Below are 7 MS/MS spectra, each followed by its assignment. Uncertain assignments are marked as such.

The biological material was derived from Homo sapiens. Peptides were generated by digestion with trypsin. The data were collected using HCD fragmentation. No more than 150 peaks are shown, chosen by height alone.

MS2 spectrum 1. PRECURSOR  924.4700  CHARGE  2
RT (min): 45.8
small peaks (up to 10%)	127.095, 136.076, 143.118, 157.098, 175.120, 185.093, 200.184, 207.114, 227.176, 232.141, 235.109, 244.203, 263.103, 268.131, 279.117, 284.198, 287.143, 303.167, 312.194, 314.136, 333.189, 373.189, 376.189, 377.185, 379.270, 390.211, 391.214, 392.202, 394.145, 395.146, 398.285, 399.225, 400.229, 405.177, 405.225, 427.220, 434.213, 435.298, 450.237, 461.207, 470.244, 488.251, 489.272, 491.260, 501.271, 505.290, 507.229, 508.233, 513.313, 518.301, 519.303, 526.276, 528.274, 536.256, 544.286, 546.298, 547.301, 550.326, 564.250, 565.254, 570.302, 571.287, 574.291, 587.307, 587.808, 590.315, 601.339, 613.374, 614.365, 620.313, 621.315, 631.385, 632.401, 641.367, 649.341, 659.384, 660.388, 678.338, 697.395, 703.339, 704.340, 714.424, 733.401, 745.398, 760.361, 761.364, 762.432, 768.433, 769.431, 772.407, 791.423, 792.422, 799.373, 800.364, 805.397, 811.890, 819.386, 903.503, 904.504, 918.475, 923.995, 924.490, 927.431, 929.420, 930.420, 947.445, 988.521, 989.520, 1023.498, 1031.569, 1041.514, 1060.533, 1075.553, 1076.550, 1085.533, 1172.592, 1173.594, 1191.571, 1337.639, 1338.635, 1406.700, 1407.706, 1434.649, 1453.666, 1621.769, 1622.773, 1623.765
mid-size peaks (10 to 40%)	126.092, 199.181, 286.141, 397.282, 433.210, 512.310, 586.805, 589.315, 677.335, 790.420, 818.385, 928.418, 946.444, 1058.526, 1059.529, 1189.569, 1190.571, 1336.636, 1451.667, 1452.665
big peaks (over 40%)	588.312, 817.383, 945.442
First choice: IIK[Acetyl]DFMIQGGDPTGTGR
Probability correct: 60%
Competing matches: [Acetyl]-IIKDFMIQGGDPTGTGR (confidence 35%)
These differ only in where the modification sits.
Fragment annotation under the best match: 175.120 (y1+), 232.141 (y2+), 333.189 (y3+), 390.211 (y4+), 491.260 (y5+), 588.312 (y6+), 703.339 (y7+), 760.361 (y8+), 817.383 (y9+), 945.442 (y10+), 1058.526 (y11+), 1189.569 (y12+), 1336.636 (y13+), 1451.667 (y14+), 1621.769 (y15+), 227.176 (b2+), 397.282 (b3+), 512.310 (b4+), 659.384 (b5+), 790.420 (b6+), 903.503 (b7+), 1031.569 (b8+), 570.302 (y6-H2O+), 571.287 (y6-NH3+), 799.373 (y9-H2O+), 800.364 (y9-NH3+), 927.431 (y10-H2O+), 928.418 (y10-NH3+), 1434.649 (y14-NH3+), 379.270 (b3-H2O+), 641.367 (b5-H2O+), 772.407 (b6-H2O+), 199.181 (a2+), 631.385 (a5+), 235.109 (internal DF-CO), 263.103 (internal DF), 279.117 (internal FM), 284.198 (internal IK[Acetyl]), 286.141 (internal K[Acetyl]D), 314.136 (internal DPT), 373.189 (internal MIQ), 392.202 (internal FMI), 394.145 (internal DFM), 399.225 (internal IK[Acetyl]D), 433.210 (internal K[Acetyl]DF), 507.229 (internal DFMI), 546.298 (internal IK[Acetyl]DF), 564.250 (internal K[Acetyl]DFM), 126.092 (K(ac)-NH3 immonium), 143.118 (K(ac) immonium), 127.095 (K(ac)-NH3 immonium 13C), 200.184 (a2+ 13C), 287.143 (internal K[Acetyl]D 13C), 391.214 (y4+ 13C), 395.146 (internal DFM 13C), 398.285 (b3+ 13C), 400.229 (internal IK[Acetyl]D 13C), 434.213 (internal K[Acetyl]DF 13C), 508.233 (internal DFMI 13C), 513.313 (b4+ 13C), 547.301 (internal IK[Acetyl]DF 13C), 565.254 (internal K[Acetyl]DFM 13C), 589.315 (y6+ 13C), 590.315 (y6+ 13C2), 660.388 (b5+ 13C), 704.340 (y7+ 13C), 761.364 (y8+ 13C), 791.423 (b6+ 13C), 792.422 (b6+ 13C2), 818.385 (y9+ 13C), 819.386 (y9+ 13C2), 904.504 (b7+ 13C), 929.420 (y10-NH3+ 13C), 930.420 (y10-NH3+ 13C2), 946.444 (y10+ 13C), 947.445 (y10+ 13C2), 1059.529 (y11+ 13C), 1060.533 (y11+ 13C2), 1190.571 (y12+ 13C), 1191.571 (y12+ 13C2), 1337.639 (y13+ 13C), 1338.635 (y13+ 13C2), 1452.665 (y14+ 13C), 1453.666 (y14+ 13C2), 1622.773 (y15+ 13C), 1623.765 (y15+ 13C2)

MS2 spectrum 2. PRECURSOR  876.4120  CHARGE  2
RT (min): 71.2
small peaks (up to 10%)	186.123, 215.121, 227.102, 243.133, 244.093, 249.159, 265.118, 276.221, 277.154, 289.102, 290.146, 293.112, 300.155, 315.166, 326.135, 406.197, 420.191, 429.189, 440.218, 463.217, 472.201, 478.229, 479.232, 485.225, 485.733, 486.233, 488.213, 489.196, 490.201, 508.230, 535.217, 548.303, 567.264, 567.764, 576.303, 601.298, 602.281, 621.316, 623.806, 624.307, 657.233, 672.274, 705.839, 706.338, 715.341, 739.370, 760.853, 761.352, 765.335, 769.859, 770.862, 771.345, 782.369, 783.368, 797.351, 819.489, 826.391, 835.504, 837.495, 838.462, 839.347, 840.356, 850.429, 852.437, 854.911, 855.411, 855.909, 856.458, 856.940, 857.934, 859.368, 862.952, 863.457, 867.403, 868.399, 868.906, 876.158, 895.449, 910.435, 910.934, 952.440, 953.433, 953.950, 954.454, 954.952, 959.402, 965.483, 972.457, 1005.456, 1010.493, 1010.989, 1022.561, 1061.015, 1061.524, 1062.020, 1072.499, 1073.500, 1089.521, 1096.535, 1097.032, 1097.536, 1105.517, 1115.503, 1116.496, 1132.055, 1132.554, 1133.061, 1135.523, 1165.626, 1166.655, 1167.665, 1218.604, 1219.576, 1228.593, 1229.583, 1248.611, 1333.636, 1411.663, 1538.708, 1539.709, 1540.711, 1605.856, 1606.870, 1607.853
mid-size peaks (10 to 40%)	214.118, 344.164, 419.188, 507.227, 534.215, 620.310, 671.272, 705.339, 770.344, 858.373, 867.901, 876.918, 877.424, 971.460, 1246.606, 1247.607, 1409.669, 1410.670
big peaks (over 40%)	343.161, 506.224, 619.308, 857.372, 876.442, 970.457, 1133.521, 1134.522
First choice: [Carbamyl]-GLEYLYLSVHDEDR
Probability correct: 99%
Intensity explained: 78% | Order not fixed by the main ion series: G1-L2, D13-R14
Fragment annotation: 290.146 (y2+), 419.188 (y3+), 534.215 (y4+), 671.272 (y5+), 770.344 (y6+), 857.372 (y7+), 429.189 (y7++), 970.457 (y8+), 485.733 (y8++), 1133.521 (y9+), 567.264 (y9++), 1246.606 (y10+), 623.806 (y10++), 1409.669 (y11+), 705.339 (y11++), 1538.708 (y12+), 769.859 (y12++), 214.118 (b2+), 343.161 (b3+), 506.224 (b4+), 619.308 (b5+), 782.369 (b6+), 895.449 (b7+), 1218.604 (b10+), 1333.636 (b11+), 952.440 (y8-H2O+), 1115.503 (y9-H2O+), 1116.496 (y9-NH3+), 1228.593 (y10-H2O+), 760.853 (y12-H2O++), 761.352 (y12-NH3++), 488.213 (b4-H2O+), 601.298 (b5-H2O+), 186.123 (a2+), 315.166 (a3+), 478.229 (a4+), 867.403 (precursor-H2O++), 867.901 (precursor-NH3++), 243.133 (internal LE), 249.159 (internal YL-CO), 265.118 (internal EY-CO), 277.154 (internal YL), 293.112 (internal EY), 406.197 (internal LEY), 440.218 (internal YLY), 215.121 (b2+ 13C), 344.164 (b3+ 13C), 420.191 (y3+ 13C), 479.232 (a4+ 13C), 486.233 (y8++ 13C), 507.227 (b4+ 13C), 508.230 (b4+ 13C2), 535.217 (y4+ 13C), 567.764 (y9++ 13C), 620.310 (b5+ 13C), 621.316 (b5+ 13C2), 624.307 (y10++ 13C), 672.274 (y5+ 13C), 705.839 (y11++ 13C), 706.338 (y11++ 13C2), 771.345 (y6+ 13C), 783.368 (b6+ 13C), 858.373 (y7+ 13C), 868.399 (precursor-NH3++ 13C), 868.906 (precursor-NH3++ 13C2), 971.460 (y8+ 13C), 972.457 (y8+ 13C2), 1134.522 (y9+ 13C), 1135.523 (y9+ 13C2), 1247.607 (y10+ 13C), 1248.611 (y10+ 13C2), 1410.670 (y11+ 13C), 1411.663 (y11+ 13C2), 1539.709 (y12+ 13C), 1540.711 (y12+ 13C2)

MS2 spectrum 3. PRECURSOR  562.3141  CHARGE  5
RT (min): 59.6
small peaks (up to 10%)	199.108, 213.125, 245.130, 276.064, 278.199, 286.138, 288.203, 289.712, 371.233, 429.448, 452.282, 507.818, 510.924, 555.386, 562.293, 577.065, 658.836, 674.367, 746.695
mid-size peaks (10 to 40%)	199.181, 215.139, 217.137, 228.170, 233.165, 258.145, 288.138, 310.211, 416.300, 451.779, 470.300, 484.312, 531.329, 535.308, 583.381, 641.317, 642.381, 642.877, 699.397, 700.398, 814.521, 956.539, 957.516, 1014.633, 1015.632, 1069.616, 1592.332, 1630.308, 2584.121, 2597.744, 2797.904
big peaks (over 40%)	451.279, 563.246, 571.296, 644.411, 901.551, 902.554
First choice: VKELLVDC[Carbamidomethyl]YKPTEAFISGLLDKIR
Probability correct: 90%
Intensity explained: 52% | Order not fixed by the main ion series: V1-K2, E3-L4, V6-C8, Y9-F15, G18-L19, I23-R24
Fragment annotation: 288.203 (y2+), 416.300 (y3+), 531.329 (y4+), 644.411 (y5+), 814.521 (y7+), 901.551 (y8+), 451.279 (y8++), 1014.633 (y9+), 507.818 (y9++), 228.170 (b2+), 470.300 (b4+), 583.381 (b5+), 957.516 (b8+), 555.386 (a5+), 199.108 (internal PT), 258.145 (internal KE), 276.064 (internal DC[Carbamidomethyl]), 371.233 (internal KEL), 484.312 (internal KELL), 451.779 (y8++ 13C), 452.282 (y8++ 13C2), 902.554 (y8+ 13C), 1015.632 (y9+ 13C)

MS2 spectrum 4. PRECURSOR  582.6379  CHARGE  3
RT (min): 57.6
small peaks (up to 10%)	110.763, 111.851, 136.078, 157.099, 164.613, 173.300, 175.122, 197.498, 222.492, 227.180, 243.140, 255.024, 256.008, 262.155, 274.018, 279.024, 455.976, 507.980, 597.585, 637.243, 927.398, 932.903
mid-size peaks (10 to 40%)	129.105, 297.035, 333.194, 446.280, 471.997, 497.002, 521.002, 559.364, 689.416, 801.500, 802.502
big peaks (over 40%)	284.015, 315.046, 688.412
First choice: [Carbamyl]-GLGTDEDTLIEILASR
Probability correct: 90%
Intensity explained: 36% | Order not fixed by the main ion series: G1-L9
Fragment annotation: 175.122 (y1+), 262.155 (y2+), 333.194 (y3+), 446.280 (y4+), 559.364 (y5+), 688.412 (y6+), 801.500 (y7+), 689.416 (y6+ 13C), 802.502 (y7+ 13C)

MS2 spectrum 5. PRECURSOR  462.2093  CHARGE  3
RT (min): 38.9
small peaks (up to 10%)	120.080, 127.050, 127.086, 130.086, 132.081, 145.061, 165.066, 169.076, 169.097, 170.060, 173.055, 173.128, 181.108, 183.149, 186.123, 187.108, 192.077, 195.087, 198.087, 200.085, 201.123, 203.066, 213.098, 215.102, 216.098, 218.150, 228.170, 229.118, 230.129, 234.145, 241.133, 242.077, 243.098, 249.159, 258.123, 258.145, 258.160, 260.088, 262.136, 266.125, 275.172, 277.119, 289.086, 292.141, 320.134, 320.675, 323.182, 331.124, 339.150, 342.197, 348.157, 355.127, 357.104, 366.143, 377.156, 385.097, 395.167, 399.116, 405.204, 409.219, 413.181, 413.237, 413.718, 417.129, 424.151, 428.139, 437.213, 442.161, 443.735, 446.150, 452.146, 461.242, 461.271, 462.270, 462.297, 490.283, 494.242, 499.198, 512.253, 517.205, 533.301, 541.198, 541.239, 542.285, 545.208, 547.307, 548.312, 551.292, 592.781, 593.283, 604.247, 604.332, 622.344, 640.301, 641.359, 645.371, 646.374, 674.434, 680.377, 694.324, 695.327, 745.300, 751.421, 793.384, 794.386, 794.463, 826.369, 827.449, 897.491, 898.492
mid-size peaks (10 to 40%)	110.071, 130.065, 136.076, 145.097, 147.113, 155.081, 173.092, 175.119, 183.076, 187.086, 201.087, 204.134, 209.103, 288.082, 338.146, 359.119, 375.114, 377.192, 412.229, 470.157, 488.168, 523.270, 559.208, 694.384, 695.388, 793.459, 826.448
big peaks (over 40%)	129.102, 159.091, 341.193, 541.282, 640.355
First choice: [Carbamyl]-ASNGDAWVEAHGK
Probability correct: 90%
Intensity explained: 33% | Order not fixed by the main ion series: A1-D5, V8-E9
Fragment annotation: 147.113 (y1+), 204.134 (y2+), 341.193 (y3+), 412.229 (y4+), 320.675 (y6++), 413.718 (y7++), 488.168 (b5+), 559.208 (b6+), 129.102 (y1-H2O+), 130.086 (y1-NH3+), 186.123 (y2-H2O+), 187.108 (y2-NH3+), 323.182 (y3-H2O+), 262.136 (y5-H2O++), 405.204 (y7-NH3++), 470.157 (b5-H2O+), 541.198 (b6-H2O+), 266.125 (internal AHG), 320.134 (internal EAH-H2O), 338.146 (internal EAH), 395.167 (internal EAHG), 437.213 (internal VEAH), 110.071 (H immonium), 159.091 (W immonium), 339.150 (internal EAH 13C), 342.197 (y3+ 13C), 413.237 (y4+ 13C)

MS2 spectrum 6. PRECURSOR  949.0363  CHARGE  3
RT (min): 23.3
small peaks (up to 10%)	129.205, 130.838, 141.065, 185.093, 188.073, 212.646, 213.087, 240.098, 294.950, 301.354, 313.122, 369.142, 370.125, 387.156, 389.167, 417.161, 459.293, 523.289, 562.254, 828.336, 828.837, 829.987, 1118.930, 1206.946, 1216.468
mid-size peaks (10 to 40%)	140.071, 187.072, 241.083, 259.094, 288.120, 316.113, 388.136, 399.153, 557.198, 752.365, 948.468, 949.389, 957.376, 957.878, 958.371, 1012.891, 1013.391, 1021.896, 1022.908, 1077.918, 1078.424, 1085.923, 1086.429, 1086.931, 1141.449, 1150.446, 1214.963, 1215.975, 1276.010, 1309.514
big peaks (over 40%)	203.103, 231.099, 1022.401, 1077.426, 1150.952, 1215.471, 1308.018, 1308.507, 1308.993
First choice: TEGEEEQEEEEEEEEEEGGDKM[Oxidation]TK
Probability correct: 90%
Intensity explained: 65% | Order not fixed by the main ion series: T1-E2, G18-D20, K21-K24
Fragment annotation: 523.289 (y4+), 752.365 (y7+), 828.336 (y14++), 957.376 (y16++), 1021.896 (y17++), 1085.923 (y18++), 1150.446 (y19++), 1214.963 (y20++), 1308.018 (y22++), 231.099 (b2+), 288.120 (b3+), 417.161 (b4+), 459.293 (y4-CH4SO+), 1012.891 (y17-H2O++), 1077.426 (y18-NH3++), 1141.449 (y19-H2O++), 213.087 (b2-H2O+), 399.153 (b4-H2O+), 203.103 (a2+), 389.167 (a4+), 187.072 (internal EG), 241.083 (internal EE-H2O), 259.094 (internal EE), 316.113 (internal EGE), 370.125 (internal EEE-H2O), 388.136 (internal EEE), 188.073 (internal EG 13C), 828.837 (y14++ 13C), 957.878 (y16++ 13C), 1013.391 (y17-H2O++ 13C), 1022.401 (y17++ 13C), 1022.908 (y17++ 13C2), 1077.918 (y18-NH3++ 13C), 1078.424 (y18-NH3++ 13C2), 1086.429 (y18++ 13C), 1086.931 (y18++ 13C2), 1150.952 (y19++ 13C)

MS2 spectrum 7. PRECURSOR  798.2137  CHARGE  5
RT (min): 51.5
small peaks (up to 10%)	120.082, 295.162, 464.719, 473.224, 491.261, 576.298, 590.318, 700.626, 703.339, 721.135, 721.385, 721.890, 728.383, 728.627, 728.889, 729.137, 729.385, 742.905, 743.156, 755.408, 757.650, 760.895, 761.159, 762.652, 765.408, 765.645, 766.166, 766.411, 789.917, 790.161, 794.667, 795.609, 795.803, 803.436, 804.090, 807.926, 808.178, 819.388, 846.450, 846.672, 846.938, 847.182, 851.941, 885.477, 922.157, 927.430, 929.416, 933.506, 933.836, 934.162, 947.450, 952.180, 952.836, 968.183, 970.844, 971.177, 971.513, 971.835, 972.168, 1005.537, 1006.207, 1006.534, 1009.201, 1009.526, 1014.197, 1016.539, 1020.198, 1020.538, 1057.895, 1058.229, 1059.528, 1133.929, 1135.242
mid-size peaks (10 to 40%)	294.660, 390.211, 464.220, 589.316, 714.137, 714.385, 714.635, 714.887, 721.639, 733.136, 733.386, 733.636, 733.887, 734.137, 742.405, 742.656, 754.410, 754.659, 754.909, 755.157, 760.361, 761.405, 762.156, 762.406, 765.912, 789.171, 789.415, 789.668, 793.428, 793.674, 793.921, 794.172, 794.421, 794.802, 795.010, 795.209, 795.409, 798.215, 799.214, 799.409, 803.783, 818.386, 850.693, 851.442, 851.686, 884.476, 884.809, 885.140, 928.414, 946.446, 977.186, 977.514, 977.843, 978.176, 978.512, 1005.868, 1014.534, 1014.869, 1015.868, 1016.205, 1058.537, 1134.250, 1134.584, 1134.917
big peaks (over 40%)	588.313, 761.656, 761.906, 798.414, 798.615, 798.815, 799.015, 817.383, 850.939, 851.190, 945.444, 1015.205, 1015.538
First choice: NFAELARRGYYNGTKFHRIIKDFMIQGGDPTGTGR
Probability correct: 90%
Intensity explained: 46% | Order not fixed by the main ion series: N1-I19, K21-D22, G32-R35
Fragment annotation: 390.211 (y4+), 491.261 (y5+), 588.313 (y6+), 294.660 (y6++), 703.339 (y7+), 760.361 (y8+), 817.383 (y9+), 945.444 (y10+), 473.224 (y10++), 1058.537 (y11+), 846.938 (y16++), 803.436 (b20+++), 884.476 (b22+++), 933.506 (b23+++), 977.186 (b24+++), 1014.869 (b25+++), 1133.929 (b29+++), 927.430 (y10-H2O+), 928.414 (y10-NH3+), 464.220 (y10-H2O++), 794.802 (precursor-NH3^5), 798.215 (precursor^5), 120.082 (F immonium), 295.162 (y6++ 13C), 464.719 (y10-H2O++ 13C), 589.316 (y6+ 13C), 590.318 (y6+ 13C2), 795.010 (precursor-NH3^5 13C), 795.209 (precursor-NH3^5 13C2), 795.409 (precursor-NH3^5 13C3), 798.414 (precursor^5 13C), 798.615 (precursor^5 13C2), 798.815 (precursor^5 13C3), 818.386 (y9+ 13C), 819.388 (y9+ 13C2), 884.809 (b22+++ 13C), 885.140 (b22+++ 13C2), 885.477 (b22+++ 13C3), 929.416 (y10-NH3+ 13C), 933.836 (b23+++ 13C), 946.446 (y10+ 13C), 947.450 (y10+ 13C2), 977.514 (b24+++ 13C), 977.843 (b24+++ 13C2), 978.176 (b24+++ 13C3), 1015.205 (b25+++ 13C), 1015.538 (b25+++ 13C2), 1015.868 (b25+++ 13C3)